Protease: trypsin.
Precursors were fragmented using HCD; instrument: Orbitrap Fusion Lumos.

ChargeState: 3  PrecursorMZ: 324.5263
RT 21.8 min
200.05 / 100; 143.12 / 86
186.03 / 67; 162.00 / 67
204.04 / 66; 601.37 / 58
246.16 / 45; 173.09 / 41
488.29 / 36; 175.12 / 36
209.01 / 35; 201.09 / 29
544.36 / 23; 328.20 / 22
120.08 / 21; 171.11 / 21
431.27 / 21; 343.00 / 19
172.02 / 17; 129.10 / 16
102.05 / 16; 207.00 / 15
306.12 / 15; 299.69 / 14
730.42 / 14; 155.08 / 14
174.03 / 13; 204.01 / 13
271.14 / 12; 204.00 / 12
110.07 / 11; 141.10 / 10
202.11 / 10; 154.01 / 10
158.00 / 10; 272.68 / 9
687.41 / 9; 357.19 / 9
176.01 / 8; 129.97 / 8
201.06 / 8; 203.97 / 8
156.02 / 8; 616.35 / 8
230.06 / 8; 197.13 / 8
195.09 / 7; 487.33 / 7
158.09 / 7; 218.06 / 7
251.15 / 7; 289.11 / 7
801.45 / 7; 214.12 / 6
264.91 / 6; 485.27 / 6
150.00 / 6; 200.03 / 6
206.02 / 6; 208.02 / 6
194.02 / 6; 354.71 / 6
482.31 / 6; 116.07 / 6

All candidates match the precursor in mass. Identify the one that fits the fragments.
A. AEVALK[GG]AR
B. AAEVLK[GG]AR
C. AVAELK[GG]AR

Candidate C: AVAELK[GG]AR.

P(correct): 99%
What each peak is:
102.05	imm. E
143.12	a2
158.09	y1-NH3
171.11	b2
175.12	y1
246.16	y2
485.27	int. ELK[GG]
488.29	y3
601.37	y4
730.42	y5
801.45	y6